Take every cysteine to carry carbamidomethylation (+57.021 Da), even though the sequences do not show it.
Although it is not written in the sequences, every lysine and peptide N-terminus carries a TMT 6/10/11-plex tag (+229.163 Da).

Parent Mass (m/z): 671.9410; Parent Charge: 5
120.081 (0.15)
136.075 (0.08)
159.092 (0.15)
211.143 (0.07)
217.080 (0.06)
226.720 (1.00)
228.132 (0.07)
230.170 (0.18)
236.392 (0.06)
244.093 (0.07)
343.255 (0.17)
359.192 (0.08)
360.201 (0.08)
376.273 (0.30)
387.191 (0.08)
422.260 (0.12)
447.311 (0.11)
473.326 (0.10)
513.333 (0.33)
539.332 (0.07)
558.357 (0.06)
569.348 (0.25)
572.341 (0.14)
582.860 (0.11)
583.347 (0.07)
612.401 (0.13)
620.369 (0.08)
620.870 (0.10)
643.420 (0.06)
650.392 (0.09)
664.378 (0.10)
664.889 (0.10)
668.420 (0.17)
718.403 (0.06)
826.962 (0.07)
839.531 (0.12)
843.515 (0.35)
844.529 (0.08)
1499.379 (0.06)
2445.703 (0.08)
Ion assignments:
m/z 159.092: imm W
m/z 230.170: whole tag
m/z 343.255: b1
m/z 376.273: y1
m/z 513.333: y2
m/z 569.348: b3
m/z 612.401: y3
m/z 620.369: y9^2+
m/z 620.870: y9^2+ iso1
m/z 668.420: b4
m/z 839.531: y5
Candidates:
* LPEVNEEGSQWTDCELTDAINLVHK (prob. 0.90)
Calculated monoisotopic mass: 3354.6808 Da
Precursor mass error: -3.6 ppm
Bonds covered: 8 of 24
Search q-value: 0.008
Neutral mass: 3354.669 Da
Residues the ladder does not order: P2-E3, N5-L16, T17-I20, N21-L22

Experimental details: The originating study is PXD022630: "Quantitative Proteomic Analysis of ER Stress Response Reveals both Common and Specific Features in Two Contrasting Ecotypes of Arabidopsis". The specimen is from Arabidopsis thaliana. For digestion, trypsin was used. Instrument = Q Exactive; fragmentation = HCD.